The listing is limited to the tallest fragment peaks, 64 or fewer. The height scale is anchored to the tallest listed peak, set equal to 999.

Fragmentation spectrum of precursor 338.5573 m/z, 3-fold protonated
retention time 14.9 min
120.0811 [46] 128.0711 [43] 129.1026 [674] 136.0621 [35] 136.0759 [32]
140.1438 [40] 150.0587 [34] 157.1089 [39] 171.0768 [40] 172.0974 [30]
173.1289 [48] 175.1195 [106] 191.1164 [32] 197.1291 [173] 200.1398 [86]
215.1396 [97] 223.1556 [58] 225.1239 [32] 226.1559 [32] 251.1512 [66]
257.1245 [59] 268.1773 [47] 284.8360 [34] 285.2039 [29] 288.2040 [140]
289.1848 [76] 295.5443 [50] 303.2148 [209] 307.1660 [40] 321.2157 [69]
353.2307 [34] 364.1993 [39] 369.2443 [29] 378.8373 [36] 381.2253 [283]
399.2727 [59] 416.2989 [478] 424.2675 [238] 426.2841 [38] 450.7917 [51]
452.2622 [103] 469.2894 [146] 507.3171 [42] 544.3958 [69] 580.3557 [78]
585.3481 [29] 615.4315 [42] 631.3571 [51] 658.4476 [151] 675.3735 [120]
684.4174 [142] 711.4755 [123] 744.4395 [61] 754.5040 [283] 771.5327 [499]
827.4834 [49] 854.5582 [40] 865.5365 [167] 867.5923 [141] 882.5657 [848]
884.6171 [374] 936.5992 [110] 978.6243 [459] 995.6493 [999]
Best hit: EIRAKKRL (0.65); alternatively LERAKIKR (0.35)
The fragments do not clearly separate these candidates.
Observed mass: 1012.650 Da
Fragment assignments for the first candidate: 191.1164 is b3-H2O^2, 200.1398 is y3-NH3^2, 215.1396 is a2, 225.1239 is b2-H2O, 285.2039 is int KR, 288.2040 is y2, 295.5443 is y7^3, 381.2253 is b3-H2O, 399.2727 is y3-NH3, 416.2989 is y3, 452.2622 is b4-H2O, 544.3958 is y4, 580.3557 is b5-H2O, 615.4315 is y5, 754.5040 is y6-NH3, 771.5327 is y6, 865.5365 is b7-NH3, 867.5923 is y7-NH3, 882.5657 is b7, 884.6171 is y7

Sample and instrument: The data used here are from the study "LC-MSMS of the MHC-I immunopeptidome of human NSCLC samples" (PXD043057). The sample under study is from Homo sapiens. Conditions of this sample: material: lung tumor tissue; clinical group: non-small cell lung carcinoma; extract: MHC class I immunoprecipitation (W6/32), eluted peptides. Note that the peptides were measured with no protease digestion. The instrument was orbitrap.